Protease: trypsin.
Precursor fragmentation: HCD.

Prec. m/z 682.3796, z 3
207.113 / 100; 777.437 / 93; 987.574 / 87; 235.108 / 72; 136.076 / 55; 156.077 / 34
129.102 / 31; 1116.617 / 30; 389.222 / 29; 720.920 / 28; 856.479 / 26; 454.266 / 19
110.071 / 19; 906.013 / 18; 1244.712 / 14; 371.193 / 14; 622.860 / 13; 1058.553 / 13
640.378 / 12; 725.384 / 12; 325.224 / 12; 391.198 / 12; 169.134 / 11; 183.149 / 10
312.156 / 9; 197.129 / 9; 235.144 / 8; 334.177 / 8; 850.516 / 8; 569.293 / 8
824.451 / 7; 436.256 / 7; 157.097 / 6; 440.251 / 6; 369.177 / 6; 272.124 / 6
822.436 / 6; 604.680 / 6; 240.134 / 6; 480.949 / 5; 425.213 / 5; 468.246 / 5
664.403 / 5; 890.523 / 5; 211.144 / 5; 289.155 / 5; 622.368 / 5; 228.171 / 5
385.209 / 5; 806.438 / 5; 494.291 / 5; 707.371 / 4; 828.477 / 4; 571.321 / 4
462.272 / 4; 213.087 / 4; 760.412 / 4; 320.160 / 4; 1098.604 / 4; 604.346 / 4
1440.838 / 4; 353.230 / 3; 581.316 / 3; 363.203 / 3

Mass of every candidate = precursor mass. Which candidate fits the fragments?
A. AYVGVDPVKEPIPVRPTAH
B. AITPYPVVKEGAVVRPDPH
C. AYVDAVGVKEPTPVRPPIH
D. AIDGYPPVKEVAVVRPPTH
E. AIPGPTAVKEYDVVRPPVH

Option: A; peptide: AYVGVDPVKEPIPVRPTAH. How many b and y ions does each candidate match? 19 for A, 2 for B, 5 for C, 1 for D and 2 for E.

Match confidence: 0.99
Fragment annotation:
imm. H	110.07
int. VG-CO	129.10
imm. Y	136.08
y1+	156.08
int. VG	157.10
int. PV-CO	169.13
int. PI-CO	183.15
int. PV	197.13
a2+	207.11
int. PI	211.14
int. DP	213.09
int. VK	228.17
b2+	235.11
int. GVD	272.12
int. VDP	312.16
int. YVG	320.16
int. PVK	325.22
b3+	334.18
int. PVR	353.23
a4+	363.20
int. GVDP	369.18
int. VGVD	371.19
y7++	389.22
b4+	391.20
y4+	425.21
int. DPVK	440.25
int. PVKE	454.27
y9++	494.29
y16+++	571.32
y5+	581.32
y17+++	604.35
y17+++ isotope	604.68
int. PVRPTA	622.37
y11++	622.86
int. PVKEPI	664.40
y13++	720.92
y7-NH3+	760.41
y7+	777.44
y16++	856.48
y8+	890.52
y17++	906.01
y9+	987.57
b10+	1058.55
y10-H2O+	1098.60
y10+	1116.62
y11+	1244.71
y13+	1440.84